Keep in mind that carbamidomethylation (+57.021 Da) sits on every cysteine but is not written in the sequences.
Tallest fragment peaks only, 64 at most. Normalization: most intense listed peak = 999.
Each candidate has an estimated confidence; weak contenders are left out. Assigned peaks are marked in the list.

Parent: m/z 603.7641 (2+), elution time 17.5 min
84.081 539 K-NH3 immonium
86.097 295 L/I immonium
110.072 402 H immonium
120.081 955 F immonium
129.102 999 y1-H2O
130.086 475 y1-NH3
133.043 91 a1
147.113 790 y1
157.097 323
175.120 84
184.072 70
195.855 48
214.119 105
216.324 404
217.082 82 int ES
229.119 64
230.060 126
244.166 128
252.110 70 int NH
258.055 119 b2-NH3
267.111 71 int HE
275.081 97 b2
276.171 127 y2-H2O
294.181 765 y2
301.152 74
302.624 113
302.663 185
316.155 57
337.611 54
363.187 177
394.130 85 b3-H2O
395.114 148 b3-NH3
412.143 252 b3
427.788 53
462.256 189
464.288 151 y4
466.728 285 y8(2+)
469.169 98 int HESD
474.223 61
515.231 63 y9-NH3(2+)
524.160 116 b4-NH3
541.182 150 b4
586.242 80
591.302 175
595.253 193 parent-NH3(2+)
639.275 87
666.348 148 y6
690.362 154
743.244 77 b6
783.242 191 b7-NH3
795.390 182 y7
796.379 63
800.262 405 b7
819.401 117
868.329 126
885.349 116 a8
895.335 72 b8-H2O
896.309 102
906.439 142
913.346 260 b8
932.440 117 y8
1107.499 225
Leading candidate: CNHESDGIFK (prob. 99%)
Molecular formula: C50H75N15O18S
Cleavages seen: 7 of 9
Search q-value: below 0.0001
Source protein: Dihydrolipoyl dehydrogenase (EmuJ_000870200, A0A068Y997)
Location: 416-425
Neutral mass: 1205.514 Da
Residues whose order the peaks leave open: C1-N2, S5-D6
Looks chimeric with: VGGSSEVEVSEK [z=2] - 157.10 [b2]; 214.12 [b3]; 301.15 [b4]; 363.19 [y3]; 462.26 [y4]; 591.30 [y5]; 906.44 [y8]

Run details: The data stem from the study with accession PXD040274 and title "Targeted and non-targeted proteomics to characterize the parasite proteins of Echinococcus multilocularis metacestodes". Sample from Echinococcus multilocularis. Experimental condition: material: metacestode vesicle tissue; method: nanoLC C18, Q Exactive, data-dependent label-free. The proteins had been digested by trypsin. The peptide ions were fragmented by HCD.